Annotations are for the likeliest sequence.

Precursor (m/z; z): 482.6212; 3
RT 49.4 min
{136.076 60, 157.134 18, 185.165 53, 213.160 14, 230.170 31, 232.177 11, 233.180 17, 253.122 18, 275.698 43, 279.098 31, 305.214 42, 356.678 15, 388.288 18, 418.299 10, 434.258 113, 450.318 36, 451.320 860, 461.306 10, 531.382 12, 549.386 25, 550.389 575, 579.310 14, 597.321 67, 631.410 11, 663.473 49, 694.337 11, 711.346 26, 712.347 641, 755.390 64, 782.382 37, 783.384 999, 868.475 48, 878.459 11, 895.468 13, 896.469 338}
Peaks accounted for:
783.384  b4
451.320  y1
712.347  b3
550.389  y2
896.469  b5
434.258  b1
597.321  b2
755.390  a4
136.076  imm. Y
185.165  int(LV-CO)
663.473  y3
868.475  a5
275.698  y2++
305.214  cleaved tag
279.098  int(YD)
579.310  b2-H2O
213.160  int(LV)
694.337  b3-H2O
878.459  b5-H2O
Peptide: [+304.2071]-EYDALVK[+304.2071]
Match probability: 99%
Next best: none in contention
Formula: C54[13C]14H110N10[15N]4O19
Error: -0.3 ppm
Explained intensity: 93%
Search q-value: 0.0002

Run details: This one is from Mus musculus. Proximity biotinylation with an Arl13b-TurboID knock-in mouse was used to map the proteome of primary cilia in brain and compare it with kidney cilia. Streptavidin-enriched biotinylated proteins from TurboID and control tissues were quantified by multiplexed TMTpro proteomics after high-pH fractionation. Proteins were cut into peptides with trypsin. Fragmented by HCD.